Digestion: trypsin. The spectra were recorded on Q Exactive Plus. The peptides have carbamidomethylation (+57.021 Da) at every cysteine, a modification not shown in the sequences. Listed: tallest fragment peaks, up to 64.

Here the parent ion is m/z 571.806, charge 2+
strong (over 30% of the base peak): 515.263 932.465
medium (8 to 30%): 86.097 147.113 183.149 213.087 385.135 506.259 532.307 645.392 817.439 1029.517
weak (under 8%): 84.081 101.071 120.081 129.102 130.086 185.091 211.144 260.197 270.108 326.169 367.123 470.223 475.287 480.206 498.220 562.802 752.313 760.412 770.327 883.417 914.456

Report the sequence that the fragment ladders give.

The precursor's neutral mass is 1141.597 Da, given m/z 571.806 and charge 2+.

Reading the y ions from the C-terminus, with water plus a proton (19.018) as the start:
y1 147.113: +128.095 = K
y2 260.197: +113.084 = L/I
y4 475.287: +215.090 = possibly N + T, or Q + S
y5 532.307: +57.020 = G
y6 645.392: +113.085 = L/I
y7 760.412: +115.020 = D
y8 817.439: +57.027 = G
y9 932.465: +115.026 = D
y10 1029.517: +97.052 = P
Mass difference, last y ion to MH+: 113.09 = L/I

We read the b series from the N-terminus, starting from a proton (1.007):
b2 211.144: +210.137 = possibly L/I + P
b3 326.169: +115.025 = D
b5 498.220: +172.051 = possibly D + G
b ion 883.417: +385.197 = a gap, left open
Step from the last b ion to MH+ less water: 241.18 = possibly K + L/I

These steps get as far as LPDGDLG<gap 215.090>LK, leaving the gaps open. I and L are not distinguished.

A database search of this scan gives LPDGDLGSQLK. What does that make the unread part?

- SQ: calculated 215.091, observed 215.090
Calculated mass 1141.598 Da; observed 1141.597 Da.

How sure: very strong, 99%
Ions assigned: y10^2 at 515.263, y9 at 932.465, L/I immonium at 86.097, y8 at 817.439, y5 at 532.307, PD internal at 213.087, y6 at 645.392, y10 at 1029.517, a2 at 183.149, y1 at 147.113, y10-H2O^2 at 506.259, PDGD internal at 385.135, b2 at 211.144, PD-CO internal at 185.091, y1-NH3 at 130.086, b5 at 498.220, y1-H2O at 129.102, y2 at 260.197, b9 at 883.417, PDG internal at 270.108, y7 at 760.412, b3 at 326.169, K-NH3 immonium at 84.081, y9-H2O at 914.456, y4 at 475.287, Q immonium at 101.071, p-H2O^2 at 562.802, a5 at 470.223, b5-H2O at 480.206